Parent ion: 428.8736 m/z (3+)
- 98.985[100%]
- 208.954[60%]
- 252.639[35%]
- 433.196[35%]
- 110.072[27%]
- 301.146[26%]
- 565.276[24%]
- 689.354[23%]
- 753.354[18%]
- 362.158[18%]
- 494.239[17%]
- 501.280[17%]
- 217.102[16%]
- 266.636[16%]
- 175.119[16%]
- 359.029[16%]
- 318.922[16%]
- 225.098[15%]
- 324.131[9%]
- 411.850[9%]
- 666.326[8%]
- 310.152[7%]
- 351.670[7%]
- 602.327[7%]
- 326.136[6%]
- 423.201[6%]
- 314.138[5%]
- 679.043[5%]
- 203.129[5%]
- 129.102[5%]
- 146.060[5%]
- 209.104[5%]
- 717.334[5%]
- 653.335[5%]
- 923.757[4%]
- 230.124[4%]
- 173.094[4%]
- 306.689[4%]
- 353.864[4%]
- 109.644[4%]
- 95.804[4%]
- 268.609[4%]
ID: HSHAVSTAAM(+15.99)TR (very likely, 90%)
Monoisotopic mass: 1283.6041 Da; Intensity explained: 46%; Backbone bonds with an ion: 9 of 11; Protein: Host cell factor 1 (HCFC1, P51610); Measured neutral mass: 1283.599 Da; Order taken from the database: H1-S2, M10-T11
Assignments:
y1: 175.119
y3: 423.201
y4: 494.239
y5: 565.276
y6: 666.326
y7: 753.354
b2: 225.098
b3: 362.158
b4: 433.196
b4(2+): 217.102
b5(2+): 266.636
b6(2+): 310.152
y5-CH4SO: 501.280
y6-CH4SO: 602.327
b6-H2O(2+): 301.146
b7-H2O(2+): 351.670
int(TA): 173.094
int(HA): 209.104
H immonium: 110.072

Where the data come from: This one is from Homo sapiens. The sample: method: label-free. Protease: trypsin. Fragmentation type: HCD.